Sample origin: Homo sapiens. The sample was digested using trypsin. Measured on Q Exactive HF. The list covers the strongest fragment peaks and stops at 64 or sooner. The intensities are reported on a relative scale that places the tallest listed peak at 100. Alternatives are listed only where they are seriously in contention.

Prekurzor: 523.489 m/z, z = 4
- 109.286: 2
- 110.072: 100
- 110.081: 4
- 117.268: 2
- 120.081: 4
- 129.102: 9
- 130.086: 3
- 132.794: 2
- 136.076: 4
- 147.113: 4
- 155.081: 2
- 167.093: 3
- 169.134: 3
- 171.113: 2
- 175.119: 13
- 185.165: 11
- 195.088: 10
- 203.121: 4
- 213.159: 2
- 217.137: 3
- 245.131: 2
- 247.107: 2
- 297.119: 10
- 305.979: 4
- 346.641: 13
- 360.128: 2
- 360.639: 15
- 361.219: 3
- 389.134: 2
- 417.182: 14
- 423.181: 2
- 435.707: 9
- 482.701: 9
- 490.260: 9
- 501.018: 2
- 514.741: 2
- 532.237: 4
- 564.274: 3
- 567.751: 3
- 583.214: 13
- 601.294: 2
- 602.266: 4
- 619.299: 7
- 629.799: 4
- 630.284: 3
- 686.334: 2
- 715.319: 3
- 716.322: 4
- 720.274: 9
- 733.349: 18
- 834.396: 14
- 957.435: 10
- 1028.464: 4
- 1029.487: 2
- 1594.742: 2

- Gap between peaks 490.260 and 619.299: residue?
  The two peaks differ by 129.039; this matches glutamate (E), residue mass 129.043.

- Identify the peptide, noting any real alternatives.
  1. HGPMC(cam)HLMVASHNEESVR (high)

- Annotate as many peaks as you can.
  110.072 imm. H, 155.081 int GP, 167.093 a(2), 171.113 int VA, 175.119 y(1), 195.088 b(2), 217.137 int LM-CO, 245.131 int LM, 360.639 b(6)++, 361.219 y(3), 389.134 int PMC(cam), 417.182 b(7)++, 423.181 b(4), 435.707 y(7)++, 482.701 b(8)++, 490.260 y(4), 514.741 y(9)++, 532.237 b(9)++, 564.274 y(10)++, 567.751 b(10)++, 583.214 b(5), 601.294 y(5)-H2O, 602.266 y(5)-NH3, 619.299 y(5), 629.799 y(11)++, 686.334 y(12)++, 716.322 y(6)-NH3, 720.274 b(6), 733.349 y(6), 957.435 y(8), 1028.464 y(9)

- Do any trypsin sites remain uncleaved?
  It has none.

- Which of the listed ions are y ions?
  y1, y3, y4, y5, y6, y7, y8, y9, y10, y11 and y12.

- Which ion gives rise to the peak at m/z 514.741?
  The ion y(9)++ gives the peak at m/z 514.741; it corresponds to the last 9 residues (ASHNEESVR), charge 2+.